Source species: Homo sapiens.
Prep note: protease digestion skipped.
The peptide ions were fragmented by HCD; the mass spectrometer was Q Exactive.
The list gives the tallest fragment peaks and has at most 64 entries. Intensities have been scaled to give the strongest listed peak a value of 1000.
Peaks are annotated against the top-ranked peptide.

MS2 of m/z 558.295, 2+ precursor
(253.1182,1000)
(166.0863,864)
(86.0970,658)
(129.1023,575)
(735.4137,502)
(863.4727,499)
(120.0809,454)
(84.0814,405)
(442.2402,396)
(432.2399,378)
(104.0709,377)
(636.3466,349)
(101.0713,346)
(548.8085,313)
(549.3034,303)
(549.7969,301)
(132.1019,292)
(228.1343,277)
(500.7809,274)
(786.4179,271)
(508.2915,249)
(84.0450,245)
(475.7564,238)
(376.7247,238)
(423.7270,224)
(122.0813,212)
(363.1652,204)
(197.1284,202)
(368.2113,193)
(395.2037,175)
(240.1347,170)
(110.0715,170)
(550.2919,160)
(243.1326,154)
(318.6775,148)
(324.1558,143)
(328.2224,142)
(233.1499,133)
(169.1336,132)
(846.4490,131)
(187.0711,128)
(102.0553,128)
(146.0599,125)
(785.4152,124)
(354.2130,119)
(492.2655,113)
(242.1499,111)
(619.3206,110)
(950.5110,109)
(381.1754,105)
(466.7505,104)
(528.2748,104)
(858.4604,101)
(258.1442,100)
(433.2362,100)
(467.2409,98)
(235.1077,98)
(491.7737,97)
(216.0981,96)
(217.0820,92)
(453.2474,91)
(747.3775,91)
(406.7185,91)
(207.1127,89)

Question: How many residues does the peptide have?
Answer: The peptide is 9 residues long.

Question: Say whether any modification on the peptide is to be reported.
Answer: No.

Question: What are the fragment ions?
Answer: E-H2O immonium = 84.0450, K-NH3 immonium = 84.0814, L/I immonium = 86.0970, Q immonium = 101.0713, E immonium = 102.0553, H immonium = 110.0715, F immonium = 120.0809, y1 = 166.0863, internal-QS = 216.0981, internal-QV = 228.1343, y2-H2O = 235.1077, b2-H2O = 240.1347, internal-LQ = 242.1499, y2 = 253.1182, b2 = 258.1442, b5++ = 318.6775, y3-H2O = 363.1652, b6++ = 368.2113, y3 = 381.1754, b3 = 395.2037, b7-NH3++ = 423.7270, b7++ = 432.2399, b8-H2O++ = 466.7505, b8-NH3++ = 467.2409, b8++ = 475.7564, b4 = 508.2915, b5-NH3 = 619.3206, b5 = 636.3466, b6 = 735.4137, b7-NH3 = 846.4490, b7 = 863.4727, b8 = 950.5110

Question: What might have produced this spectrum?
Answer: KEHLQVQSF - 0.99

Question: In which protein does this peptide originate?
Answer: Alpha-protein kinase 1 (ALPK1, Q96QP1), residues 416 to 424.

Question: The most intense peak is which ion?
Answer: Identity of m/z 253.1182: y2 - the last 2 residues (SF), charge 1+.

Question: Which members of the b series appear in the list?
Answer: b2, b3, b4, b5, b6, b7 and b8.

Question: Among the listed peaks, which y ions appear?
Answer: y1, y2 and y3.